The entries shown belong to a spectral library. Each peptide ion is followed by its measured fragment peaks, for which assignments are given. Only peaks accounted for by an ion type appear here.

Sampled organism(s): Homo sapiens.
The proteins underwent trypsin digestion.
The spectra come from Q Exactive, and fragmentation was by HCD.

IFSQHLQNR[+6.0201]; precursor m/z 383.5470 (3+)
101.07 ... 171 = immonium Q
110.07 ... 454 = immonium H
120.08 ... 999 = immonium F
181.14 ... 184 = y1
207.11 ... 128 = internal FS-CO
216.10 ... 90 = internal SQ
223.16 ... 50 = internal HL-CO
233.17 ... 269 = a2
235.11 ... 69 = internal FS
251.15 ... 80 = internal HL
261.16 ... 45 = b2
278.16 ... 44 = y2-NH3
295.18 ... 129 = y2
335.15 ... 65 = internal SQH-H2O
337.20 ... 553 = y5^2
353.16 ... 97 = internal SQH
392.71 ... 166 = y6-NH3^2
406.21 ... 42 = y3-NH3
423.24 ... 373 = y3
444.74 ... 373 = y7^2
509.27 ... 103 = y8-H2O^2
518.28 ... 332 = y8^2
536.33 ... 641 = y4
656.36 ... 49 = y5-NH3
673.38 ... 593 = y5
784.41 ... 42 = y6-NH3
801.44 ... 113 = y6
888.47 ... 48 = y7
How sure: very high

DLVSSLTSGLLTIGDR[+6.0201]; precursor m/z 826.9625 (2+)
143.12 ... 44 = internal GL-CO
169.10 ... 48 = internal VS-H2O
171.11 ... 46 = internal GL
181.14 ... 324 = y1
185.16 ... 39 = internal LV-CO
187.11 ... 105 = internal VS
187.14 ... 49 = internal LT-CO
197.13 ... 46 = internal LT-H2O
199.18 ... 66 = internal LL-CO
201.12 ... 709 = a2
213.16 ... 50 = internal LV
215.14 ... 69 = internal LT
227.18 ... 43 = internal LL
229.12 ... 999 = b2
300.19 ... 42 = a3
328.19 ... 313 = b3
353.19 ... 273 = y3
397.21 ... 77 = b4-H2O
415.22 ... 89 = b4
484.24 ... 111 = b5-H2O
567.32 ... 287 = y5
597.33 ... 82 = b6-H2O
680.41 ... 202 = y6
793.49 ... 107 = y7
850.51 ... 414 = y8
937.54 ... 545 = y9
1020.58 ... 47 = y10-H2O
1038.59 ... 884 = y10
1151.68 ... 258 = y11
1238.71 ... 252 = y12
1307.74 ... 65 = y13-H2O
1325.74 ... 580 = y13
1424.81 ... 52 = y14
How sure: very high